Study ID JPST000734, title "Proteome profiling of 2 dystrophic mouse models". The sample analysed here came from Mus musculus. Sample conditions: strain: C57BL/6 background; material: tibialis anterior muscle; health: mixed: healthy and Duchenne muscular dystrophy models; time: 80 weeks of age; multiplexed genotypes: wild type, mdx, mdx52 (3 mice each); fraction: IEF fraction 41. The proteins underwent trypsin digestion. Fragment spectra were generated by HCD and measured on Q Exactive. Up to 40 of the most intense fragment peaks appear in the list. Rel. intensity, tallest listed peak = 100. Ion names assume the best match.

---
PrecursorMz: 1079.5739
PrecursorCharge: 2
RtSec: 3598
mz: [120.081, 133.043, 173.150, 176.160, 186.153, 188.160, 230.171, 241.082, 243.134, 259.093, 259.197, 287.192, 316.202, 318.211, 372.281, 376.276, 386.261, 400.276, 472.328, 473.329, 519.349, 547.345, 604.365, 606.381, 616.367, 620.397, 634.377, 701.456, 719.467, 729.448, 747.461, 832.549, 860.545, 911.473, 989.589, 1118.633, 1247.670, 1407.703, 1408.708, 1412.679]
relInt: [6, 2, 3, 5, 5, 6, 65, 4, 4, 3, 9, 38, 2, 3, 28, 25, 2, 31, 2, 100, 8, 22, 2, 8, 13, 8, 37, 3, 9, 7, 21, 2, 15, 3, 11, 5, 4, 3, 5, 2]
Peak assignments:
- 120.081: imm F
- 133.043: imm C(cam)
- 230.171: cleaved tag
- 241.082: int EE-18
- 243.134: int LE
- 259.093: int EE
- 259.197: a1
- 287.192: b1
- 372.281: a2
- 376.276: y1
- 400.276: b2
- 473.329: y2
- 519.349: a3
- 547.345: b3
- 606.381: a4
- 616.367: b4-18
- 620.397: y3
- 634.377: b4
- 719.467: a5
- 729.448: b5-18
- 747.461: b5
- 832.549: a6
- 860.545: b6
- 911.473: y5
- 989.589: b7
- 1118.633: b8
- 1247.670: b9
- 1407.703: b10
Peptide candidates:
#1 [TMT6plex]-GIFSILEEEC[Carbamidomethyl]MFPK[TMT6plex] (99%)
Chemical formula: C93[13C]8H158N18[15N]2O27S2
Calculated monoisotopic mass: 2157.1256 Da
Bond coverage: 13 of 13
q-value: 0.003
Observed mass: 2157.133 Da
Termini: one end was not made by the enzyme
Order taken from the database: none